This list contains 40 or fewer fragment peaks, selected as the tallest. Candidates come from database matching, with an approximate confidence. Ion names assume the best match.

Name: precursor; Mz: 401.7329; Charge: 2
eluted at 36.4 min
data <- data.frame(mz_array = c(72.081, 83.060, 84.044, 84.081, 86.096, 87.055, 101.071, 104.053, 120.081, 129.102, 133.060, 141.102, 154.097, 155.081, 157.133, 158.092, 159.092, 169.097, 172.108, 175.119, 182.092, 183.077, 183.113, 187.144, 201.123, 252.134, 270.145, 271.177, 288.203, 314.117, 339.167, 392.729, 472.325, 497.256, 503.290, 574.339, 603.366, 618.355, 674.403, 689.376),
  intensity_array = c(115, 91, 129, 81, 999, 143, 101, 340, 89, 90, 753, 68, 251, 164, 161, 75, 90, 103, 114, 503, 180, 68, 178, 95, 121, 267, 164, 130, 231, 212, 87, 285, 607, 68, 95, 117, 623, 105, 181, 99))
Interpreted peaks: 175.12 y1; 288.20 y2; 472.33 y4; 603.37 y5; 674.40 y6; 158.09 y1-NH3; 271.18 y2-NH3; 182.09 b2-H2O; 183.08 b2-NH3; 314.12 b3-NH3; 497.26 b5-H2O; 101.07 a1; 172.11 a2; 392.73 precursor-H2O++; 84.04 imm Q-NH3; 86.10 imm L/I; 104.05 imm M
Plausible peptides:
  QAMALLR (99%)
Chemical formula: C34H63N11O9S | Precursor error: -2.3 ppm | Share of listed intensity explained: 58% | Bond coverage: 5 of 6 | Organism: Toxoplasma gondii | Observed mass: 801.451 Da

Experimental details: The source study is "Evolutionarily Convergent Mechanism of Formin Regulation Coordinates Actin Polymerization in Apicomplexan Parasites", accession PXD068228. Origin (species): Toxoplasma gondii ME49. The study asks how formin 1 (FRM1) in Toxoplasma gondii is positioned at the parasite apex and regulated during the switch from intracellular replication to motility. Proteins bound to beads, likely co-purifying with FRM1, were identified by mass spectrometry; this revealed a complex with a protein methyltransferase. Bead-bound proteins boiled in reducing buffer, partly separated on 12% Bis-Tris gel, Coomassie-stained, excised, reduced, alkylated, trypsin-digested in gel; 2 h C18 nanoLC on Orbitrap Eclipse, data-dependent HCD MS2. Experimental condition: strain: ME49; extract: in-gel tryptic digest. The digestion used trypsin. Acquisition instrument: Orbitrap Eclipse.